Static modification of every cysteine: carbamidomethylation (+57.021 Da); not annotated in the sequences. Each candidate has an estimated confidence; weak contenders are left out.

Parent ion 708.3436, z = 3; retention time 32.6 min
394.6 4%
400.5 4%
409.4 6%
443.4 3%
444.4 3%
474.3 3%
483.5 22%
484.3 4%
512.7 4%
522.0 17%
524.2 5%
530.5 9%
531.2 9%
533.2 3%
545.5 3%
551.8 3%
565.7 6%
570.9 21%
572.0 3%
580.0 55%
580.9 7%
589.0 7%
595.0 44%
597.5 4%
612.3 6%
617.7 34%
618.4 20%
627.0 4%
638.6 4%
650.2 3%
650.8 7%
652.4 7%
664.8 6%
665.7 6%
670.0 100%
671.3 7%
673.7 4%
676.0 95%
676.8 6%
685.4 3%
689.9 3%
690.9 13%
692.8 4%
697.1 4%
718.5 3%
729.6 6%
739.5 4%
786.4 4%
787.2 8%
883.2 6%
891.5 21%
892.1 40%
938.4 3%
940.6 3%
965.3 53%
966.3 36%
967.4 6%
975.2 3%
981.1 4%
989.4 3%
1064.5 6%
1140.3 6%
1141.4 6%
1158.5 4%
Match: SSS[+79.9663]PLNHQKVPETQVYTK (confidence 65%); S[+79.9663]SSPLNHQKVPETQVYTK (confidence 20%); SS[+79.9663]SPLNHQKVPETQVYTK (confidence 10%)
Protein: RNA-binding protein 44 (Rbm44, Q3V089) | Location: 289-306
Ions assigned, assuming the first: 483.5 is y8^2 | 530.5 is b9^2 | 531.2 is b10-98^2 | 570.9 is b10-18^2 | 580.0 is b10^2 | 595.0 is y15^3 | 676.0 is parent-98^3 | 692.8 is b12^2 | 729.6 is y12^2 | 739.5 is y6 | 891.5 is y15^2 | 965.3 is y8 | 966.3 is y8 iso1 | 975.2 is y16^2 | 1064.5 is y9 | 1158.5 is b10

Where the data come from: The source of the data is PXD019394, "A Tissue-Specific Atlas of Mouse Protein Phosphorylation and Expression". Organism(s): Mus musculus. Part of a tissue atlas of mouse protein expression and phosphorylation across nine tissues. These runs hold brain protein expression profiled by GeLC-MS, with 12 gel slices, and testis phosphoproteome profiled by SCX fractionation and IMAC enrichment, with 12 fractions each injected twice. Experimental condition: run type: fraction series; material: testis; extract: phosphopeptides, SCX-IMAC enrichment; fraction: 1. Digested with trypsin. Peptides were fragmented with CID and the spectra were recorded on LTQ Orbitrap. Fragments were measured at unit resolution, so match them within 0.5 m/z.